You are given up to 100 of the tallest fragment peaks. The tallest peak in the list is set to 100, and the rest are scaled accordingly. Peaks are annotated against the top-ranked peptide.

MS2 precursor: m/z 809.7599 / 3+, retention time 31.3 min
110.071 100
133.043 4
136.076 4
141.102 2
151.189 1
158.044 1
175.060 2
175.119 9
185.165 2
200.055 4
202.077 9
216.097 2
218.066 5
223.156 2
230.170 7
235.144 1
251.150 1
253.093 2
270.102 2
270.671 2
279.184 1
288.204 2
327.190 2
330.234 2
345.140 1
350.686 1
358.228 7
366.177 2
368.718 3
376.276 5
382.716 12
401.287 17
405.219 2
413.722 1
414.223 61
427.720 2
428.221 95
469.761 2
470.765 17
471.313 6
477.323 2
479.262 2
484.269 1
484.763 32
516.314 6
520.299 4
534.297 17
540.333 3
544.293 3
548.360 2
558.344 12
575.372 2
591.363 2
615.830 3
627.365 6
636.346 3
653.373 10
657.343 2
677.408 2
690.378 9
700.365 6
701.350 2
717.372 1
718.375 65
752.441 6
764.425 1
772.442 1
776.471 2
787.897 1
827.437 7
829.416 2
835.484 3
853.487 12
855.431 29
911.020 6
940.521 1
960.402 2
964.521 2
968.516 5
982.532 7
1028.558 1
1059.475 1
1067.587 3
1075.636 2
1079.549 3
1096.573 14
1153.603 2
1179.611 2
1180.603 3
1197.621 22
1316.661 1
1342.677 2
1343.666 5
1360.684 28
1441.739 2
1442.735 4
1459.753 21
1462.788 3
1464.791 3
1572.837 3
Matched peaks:
| m/z | ion |
|---|---|
| 110.071 | imm(H) |
| 428.221 | b5^2+ |
| 718.375 | b4 |
| 484.763 | b6^2+ |
| 855.431 | b5 |
| 1360.684 | y11 |
| 1197.621 | y10 |
| 1459.753 | y12 |
| 401.287 | y3 |
| 534.297 | b7^2+ |
| 1096.573 | y9 |
| 853.487 | y7 |
| 558.344 | b3 |
| 653.373 | y5 |
| 690.378 | a4 |
| 175.119 | y1 |
| 230.170 | intact tag |
| 982.532 | y8 |
| 827.437 | a5 |
| 358.228 | b1 |
| 700.365 | b4-H2O |
| 471.313 | b2 |
| 752.441 | y6 |
| 516.314 | y4 |
| 968.516 | b6 |
| 1343.666 | y11-NH3 |
| 133.043 | imm(C(cam)) |
| 136.076 | imm(Y) |
| 1442.735 | y12-NH3 |
| 1572.837 | y13 |
| 1067.587 | b7 |
| 540.333 | b3-H2O |
| 615.830 | b8^2+ |
| 1180.603 | y10-NH3 |
| 636.346 | y5-NH3 |
| 835.484 | y7-H2O |
| 1079.549 | y9-NH3 |
| 253.093 | int(HD) |
| 1342.677 | y11-H2O |
| 964.521 | y8-H2O |
| 223.156 | int(HI-CO) |
| 1441.739 | y12-H2O |
| 657.343 | b9-H2O^2+ |
| 327.190 | y5^2+ |
| 701.350 | b4-NH3 |
| 288.204 | y2 |
| 330.234 | a1 |
| 366.177 | int(HDI) |
| 829.416 | b12-H2O^2+ |
| 216.097 | int(TN) |
| 479.262 | int(HDIL) |
| 1179.611 | y10-H2O |
| 787.897 | b11^2+ |
| 251.150 | int(HI) |
| 345.140 | int(TNE) |
| 940.521 | a6 |
Interpretation: (+229.16)-QLSC(+57.02)HIVYTNETVHDILR - 0.99
PTMs: a TMT 6/10/11-plex tag on the N-terminus and carbamidomethylation on C4; Chemical formula: C103[13C]4H172N29[15N]O32S; Bonds covered: 17 of 17; Neutral mass: 2426.258 Da

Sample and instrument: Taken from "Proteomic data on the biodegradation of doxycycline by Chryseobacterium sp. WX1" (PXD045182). organism=Chryseobacterium sp. P567. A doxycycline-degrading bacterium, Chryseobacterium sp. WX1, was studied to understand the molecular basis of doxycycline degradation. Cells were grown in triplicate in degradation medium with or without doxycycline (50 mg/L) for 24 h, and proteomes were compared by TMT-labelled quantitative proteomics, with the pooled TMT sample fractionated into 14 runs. Experimental condition: strain: WX1; material: cells; time: 24 h; medium: doxycycline degradation medium. Protein cleavage by trypsin. The fragmentation method was HCD, and the measurements were made on Orbitrap Exploris 480.